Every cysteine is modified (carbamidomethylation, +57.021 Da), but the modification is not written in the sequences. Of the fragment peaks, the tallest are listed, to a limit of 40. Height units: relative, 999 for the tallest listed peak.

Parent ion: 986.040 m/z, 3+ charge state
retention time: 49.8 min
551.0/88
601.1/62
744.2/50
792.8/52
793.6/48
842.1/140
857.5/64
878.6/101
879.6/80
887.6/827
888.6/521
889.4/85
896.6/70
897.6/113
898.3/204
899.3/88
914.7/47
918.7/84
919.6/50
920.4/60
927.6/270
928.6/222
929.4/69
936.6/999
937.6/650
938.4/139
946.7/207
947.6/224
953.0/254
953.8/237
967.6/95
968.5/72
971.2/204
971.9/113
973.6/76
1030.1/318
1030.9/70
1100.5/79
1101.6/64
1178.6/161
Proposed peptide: EAAEAEPAEPSS(+79.97)PAAEAEGASAS(+79.97)STSS(+79.97)PK
Confidence in the match: less likely
Close rivals: EAAEAEPAEPSS(+79.97)PAAEAEGAS(+79.97)ASSTSS(+79.97)PK (less likely); EAAEAEPAEPSS(+79.97)PAAEAEGASASS(+79.97)TSS(+79.97)PK (less likely); EAAEAEPAEPSS(+79.97)PAAEAEGASASSTS(+79.97)S(+79.97)PK (less likely)
Peak labels (first sequence): {"1030.1": "y20++", "1178.6": "y23++", "601.1": "b6", "898.3": "b9", "973.6": "b20++", "899.3": "b9 iso1"}

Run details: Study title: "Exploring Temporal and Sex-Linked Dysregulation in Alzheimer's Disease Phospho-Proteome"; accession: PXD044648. The sample comes from Mus musculus. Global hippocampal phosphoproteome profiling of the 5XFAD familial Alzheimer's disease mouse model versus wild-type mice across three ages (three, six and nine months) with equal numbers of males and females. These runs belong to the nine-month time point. Sample details: material: hippocampus; time: 9 months of age; extract: TiO2-enriched phosphopeptides. Enzymatic digestion was performed using trypsin. Mass spectrometer LTQ Orbitrap Elite, fragmentation CID. The fragment scans are low resolution (about ±0.5 m/z).